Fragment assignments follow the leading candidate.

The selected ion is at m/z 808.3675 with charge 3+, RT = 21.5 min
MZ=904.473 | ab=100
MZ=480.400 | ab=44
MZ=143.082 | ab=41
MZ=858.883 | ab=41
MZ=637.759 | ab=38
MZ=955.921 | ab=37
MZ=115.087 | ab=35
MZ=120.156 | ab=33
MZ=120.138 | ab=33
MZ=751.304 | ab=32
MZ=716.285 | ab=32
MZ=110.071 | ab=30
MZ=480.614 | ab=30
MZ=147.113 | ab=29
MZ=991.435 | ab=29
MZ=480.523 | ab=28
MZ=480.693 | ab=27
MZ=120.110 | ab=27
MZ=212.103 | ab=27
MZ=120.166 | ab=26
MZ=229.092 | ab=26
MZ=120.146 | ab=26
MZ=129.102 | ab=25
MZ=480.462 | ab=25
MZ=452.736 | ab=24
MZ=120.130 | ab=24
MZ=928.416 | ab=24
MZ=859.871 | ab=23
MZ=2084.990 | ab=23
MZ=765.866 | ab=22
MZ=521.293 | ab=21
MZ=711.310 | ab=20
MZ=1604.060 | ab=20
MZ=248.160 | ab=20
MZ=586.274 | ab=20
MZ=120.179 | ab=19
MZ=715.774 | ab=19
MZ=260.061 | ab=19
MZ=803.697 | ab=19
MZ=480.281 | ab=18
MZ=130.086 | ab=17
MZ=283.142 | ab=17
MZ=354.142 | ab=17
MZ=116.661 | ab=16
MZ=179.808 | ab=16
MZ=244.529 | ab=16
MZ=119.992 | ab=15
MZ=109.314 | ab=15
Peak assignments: 147.11 [y(1) +K], 248.16 [y(2) +T], 521.29 [y(5) +TAT], 904.47 [y(9)], 452.74 [y(9)²⁺], 858.88 [y(18)²⁺], 955.92 [y(20)²⁺ +GH], 991.44 [y(21)²⁺ +A], 143.08 [b(2) +AA], 637.76 [b(14)²⁺], 129.10 [y(1)-H2O], 130.09 [y(1)-NH3], 354.14 [b(4)-NH3], 716.29 [b(16)-NH3²⁺], 751.30 [b(17)-H2O²⁺], 115.09 [a(2)], 212.10 [int. PN], 229.09 [int. NN], 283.14 [int. APN], 110.07 [imm(H)]
Sequence: AANNAAGHGSNATDSSAPNATTATTK + a sodium ion in place of a proton (+21.982 Da) (site open)
Conf.: low, 40%
Competing matches: none
Neutral mass: 2422.081 Da

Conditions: Taxonomy: Drosophila melanogaster. Cleaved with trypsin. Spectra were recorded on Q Exactive using HCD fragmentation.